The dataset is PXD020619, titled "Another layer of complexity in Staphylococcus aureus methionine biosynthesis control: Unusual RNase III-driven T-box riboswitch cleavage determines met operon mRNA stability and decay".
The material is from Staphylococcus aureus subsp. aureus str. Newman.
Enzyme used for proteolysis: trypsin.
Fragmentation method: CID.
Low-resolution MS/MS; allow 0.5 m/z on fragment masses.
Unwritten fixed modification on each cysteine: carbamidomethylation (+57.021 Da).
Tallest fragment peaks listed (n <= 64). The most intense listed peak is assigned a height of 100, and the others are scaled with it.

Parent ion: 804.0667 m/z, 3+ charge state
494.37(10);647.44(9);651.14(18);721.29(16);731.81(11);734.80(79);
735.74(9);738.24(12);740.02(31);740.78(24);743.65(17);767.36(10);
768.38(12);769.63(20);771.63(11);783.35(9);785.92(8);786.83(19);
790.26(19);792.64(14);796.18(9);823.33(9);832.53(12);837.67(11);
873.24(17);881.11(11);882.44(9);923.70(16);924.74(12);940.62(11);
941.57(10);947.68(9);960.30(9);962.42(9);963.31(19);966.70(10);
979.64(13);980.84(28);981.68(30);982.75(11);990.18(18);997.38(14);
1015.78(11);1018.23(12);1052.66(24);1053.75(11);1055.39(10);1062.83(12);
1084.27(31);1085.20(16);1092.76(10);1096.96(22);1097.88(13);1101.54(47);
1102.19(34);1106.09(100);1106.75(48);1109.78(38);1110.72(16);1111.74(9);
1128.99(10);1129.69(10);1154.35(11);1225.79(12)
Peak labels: y5 = 647.44; y7 +GQ = 832.53; y15^2 = 923.70; b11^2 = 651.14; b15^2 = 882.44
Proposed sequence: SISYNEIEK[+8.0142]IDYDGQTIMFK[+8.0142]
Match probability: 99%
Modified residues: a heavy SILAC label on K9 and a heavy SILAC label on K20; Elemental formula: C95[13C]12H164N20[15N]4O36S; Error: +1.6 ppm; Explained intensity: 5%; Bonds covered: 4 of 19; Protein: YokE-like PH domain-containing protein (NWMN_2196, A0A0H3KIA8); Neutral mass: 2409.178 Da; Order taken from the database: S1-N5, E6-D11, Y12-D13, G14-Q15, T16-K20